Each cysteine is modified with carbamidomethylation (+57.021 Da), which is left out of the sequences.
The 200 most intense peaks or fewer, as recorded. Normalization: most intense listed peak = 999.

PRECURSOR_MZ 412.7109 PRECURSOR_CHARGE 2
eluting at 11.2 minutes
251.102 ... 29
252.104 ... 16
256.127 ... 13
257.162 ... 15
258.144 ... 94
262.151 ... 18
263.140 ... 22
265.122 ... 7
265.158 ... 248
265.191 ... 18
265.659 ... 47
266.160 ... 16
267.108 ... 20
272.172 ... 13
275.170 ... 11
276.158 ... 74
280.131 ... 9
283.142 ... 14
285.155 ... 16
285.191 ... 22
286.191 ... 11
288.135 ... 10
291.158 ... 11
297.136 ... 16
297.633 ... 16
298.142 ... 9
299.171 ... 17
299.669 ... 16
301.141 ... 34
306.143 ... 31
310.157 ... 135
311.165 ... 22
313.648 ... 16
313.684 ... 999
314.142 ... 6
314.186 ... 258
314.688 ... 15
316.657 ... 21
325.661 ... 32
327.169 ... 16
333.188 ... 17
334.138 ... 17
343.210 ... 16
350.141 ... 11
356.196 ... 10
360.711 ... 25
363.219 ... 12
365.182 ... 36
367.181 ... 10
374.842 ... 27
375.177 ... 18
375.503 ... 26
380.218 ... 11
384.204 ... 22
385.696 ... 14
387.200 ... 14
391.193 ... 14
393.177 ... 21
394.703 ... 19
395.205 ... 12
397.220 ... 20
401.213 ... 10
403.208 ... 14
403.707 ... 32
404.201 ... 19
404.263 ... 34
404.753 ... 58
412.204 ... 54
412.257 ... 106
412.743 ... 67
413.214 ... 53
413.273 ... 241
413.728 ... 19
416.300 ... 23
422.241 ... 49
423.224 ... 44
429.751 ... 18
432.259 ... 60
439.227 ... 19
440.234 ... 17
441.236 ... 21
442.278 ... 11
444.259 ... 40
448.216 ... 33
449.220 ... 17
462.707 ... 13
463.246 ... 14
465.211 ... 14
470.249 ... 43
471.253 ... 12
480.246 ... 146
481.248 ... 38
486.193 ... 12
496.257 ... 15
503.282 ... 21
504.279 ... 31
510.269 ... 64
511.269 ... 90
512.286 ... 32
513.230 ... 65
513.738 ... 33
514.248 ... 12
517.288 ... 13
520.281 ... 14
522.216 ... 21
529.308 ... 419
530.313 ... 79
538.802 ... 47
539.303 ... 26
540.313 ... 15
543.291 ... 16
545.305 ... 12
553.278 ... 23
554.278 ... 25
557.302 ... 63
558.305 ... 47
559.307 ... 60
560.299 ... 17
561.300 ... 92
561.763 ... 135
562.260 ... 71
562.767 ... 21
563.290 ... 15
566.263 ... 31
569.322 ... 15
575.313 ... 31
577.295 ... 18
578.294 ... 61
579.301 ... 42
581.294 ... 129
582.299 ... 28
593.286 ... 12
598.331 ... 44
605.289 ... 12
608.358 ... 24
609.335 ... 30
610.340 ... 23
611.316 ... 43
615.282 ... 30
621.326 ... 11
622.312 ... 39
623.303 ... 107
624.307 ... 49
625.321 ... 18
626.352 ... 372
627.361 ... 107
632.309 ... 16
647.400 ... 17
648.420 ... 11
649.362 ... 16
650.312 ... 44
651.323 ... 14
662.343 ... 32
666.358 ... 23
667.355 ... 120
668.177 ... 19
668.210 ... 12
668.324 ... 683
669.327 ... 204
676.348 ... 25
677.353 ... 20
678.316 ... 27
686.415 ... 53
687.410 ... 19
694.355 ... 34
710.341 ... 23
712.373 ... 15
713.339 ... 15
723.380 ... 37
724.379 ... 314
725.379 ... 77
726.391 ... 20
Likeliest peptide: GVSTGFEK
Chance of being right: 99%
Precursor error: -0.4 ppm
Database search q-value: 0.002
From protein: Large ribosomal subunit protein uL6 (rplF, Q1D760)
Protein positions: 78-85
Species: Myxococcus xanthus
Observed mass: 823.407 Da
Order taken from the database: none
Labelled peaks: y2-H2O (258.14) | y2 (276.16) | internal TGF-H2O (288.14) | internal TGF (306.14) | y6-H2O²⁺ (325.66) | b4-H2O (327.17) | internal GFE (334.14) | y7²⁺ (384.20) | internal STGF (393.18) | parent-H2O²⁺ (403.71) | parent-NH3²⁺ (404.20) | y3 (423.22) | y4 (480.25) | y4 iso1 (481.25) | y5-H2O (563.29) | y5 (581.29) | y5 iso1 (582.30) | y6-H2O (650.31) | y6 (668.32) | y6 iso1 (669.33) | b7 (678.32)

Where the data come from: Sample species: Myxococcus xanthus. Cells with biotin 100 µM and cephalexin 35 µg/ml for 4 h; RIPA lysis, streptavidin bead enrichment, on-bead trypsin digest, C18 desalting; nanoLC C18 40 min gradient, Orbitrap Exploris 480, data-dependent acquisition. Experimental condition: material: cells; treatment: biotin 100 µM and cephalexin 35 µg/ml; time: 4 h; medium: 1% CTT liquid medium; extract: streptavidin enrichment of biotinylated proteins, on-bead tryptic digest. Protein digestion was performed with trypsin. Spectra from Orbitrap Exploris 480, fragmentation method HCD.